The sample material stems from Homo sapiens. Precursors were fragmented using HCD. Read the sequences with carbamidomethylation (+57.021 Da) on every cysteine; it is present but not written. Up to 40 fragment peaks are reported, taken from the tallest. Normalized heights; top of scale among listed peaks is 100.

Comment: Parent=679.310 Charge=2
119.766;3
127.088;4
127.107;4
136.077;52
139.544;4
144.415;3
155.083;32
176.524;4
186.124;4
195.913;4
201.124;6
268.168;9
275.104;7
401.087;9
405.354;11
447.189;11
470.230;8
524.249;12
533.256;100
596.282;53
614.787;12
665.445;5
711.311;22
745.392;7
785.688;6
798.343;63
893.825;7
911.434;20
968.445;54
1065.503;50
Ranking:
- [Acetyl]-SYPGLSDSGYNR - 99%
Modifications: acetylation on the N-terminus; Theoretical neutral mass: 1356.5946 Da; Intensity explained: 88%; Protein match: T-box transcription factor TBX15 (TBX15, Q96SF7); Residues: 412-423; Species: Homo sapiens; Measured neutral mass: 1356.605 Da; Residues the ladder does not order: S8-R12
Ion assignments: 596.282 is y5, 711.311 is y6 +D, 798.343 is y7 +S, 911.434 is y8 +L, 968.445 is y9 +G, 1065.503 is y10 +P, 533.256 is y10(2+), 614.787 is y11(2+) +Y, 447.189 is b4, 524.249 is y10-H2O(2+), 275.104 is b2-H2O, 127.088 is PG-CO internal, 155.083 is PG internal, 201.124 is LS internal, 268.168 is PGL internal, 470.230 is PGLSD internal, 136.077 is Imm-Y